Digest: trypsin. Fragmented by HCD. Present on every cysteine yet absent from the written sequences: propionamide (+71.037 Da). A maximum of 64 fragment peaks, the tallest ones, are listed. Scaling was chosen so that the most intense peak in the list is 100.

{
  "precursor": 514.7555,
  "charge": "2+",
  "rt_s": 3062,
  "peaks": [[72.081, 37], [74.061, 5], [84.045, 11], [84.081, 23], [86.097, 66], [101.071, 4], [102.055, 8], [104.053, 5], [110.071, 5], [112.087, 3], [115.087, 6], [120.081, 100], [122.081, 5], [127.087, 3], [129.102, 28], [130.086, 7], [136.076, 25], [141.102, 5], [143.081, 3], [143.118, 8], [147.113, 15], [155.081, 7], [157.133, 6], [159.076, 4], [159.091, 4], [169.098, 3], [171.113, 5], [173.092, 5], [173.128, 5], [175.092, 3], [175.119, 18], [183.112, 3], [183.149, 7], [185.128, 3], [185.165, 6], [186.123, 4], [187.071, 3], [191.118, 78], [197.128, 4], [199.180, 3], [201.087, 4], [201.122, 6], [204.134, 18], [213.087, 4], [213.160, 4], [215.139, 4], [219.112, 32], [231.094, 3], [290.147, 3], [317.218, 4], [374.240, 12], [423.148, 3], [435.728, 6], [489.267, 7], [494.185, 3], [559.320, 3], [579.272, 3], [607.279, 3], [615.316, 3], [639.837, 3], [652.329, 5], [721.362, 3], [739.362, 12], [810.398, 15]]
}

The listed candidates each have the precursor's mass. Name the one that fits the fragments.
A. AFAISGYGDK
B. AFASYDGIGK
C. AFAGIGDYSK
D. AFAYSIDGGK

Option B: AFASYDGIGK. Match counts for b and y ions: 5 for A, 10 for B, 5 for C and 7 for D.

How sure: 99%
Interpreted peaks: immonium K-NH3 at 84.081, immonium L/I at 86.097, immonium F at 120.081, y_1-H2O at 129.102, y_1-NH3 at 130.086, immonium Y at 136.076, internal-GI-CO at 143.118, y_1 at 147.113, internal-AS at 159.076, internal-GI at 171.113, y_2-H2O at 186.123, a_2 at 191.118, y_2 at 204.134, b_2 at 219.112, b_3 at 290.147, y_3 at 317.218, y_4 at 374.240, internal-SYDG at 423.148, y_5 at 489.267, y_6 at 652.329, y_7 at 739.362, y_8 at 810.398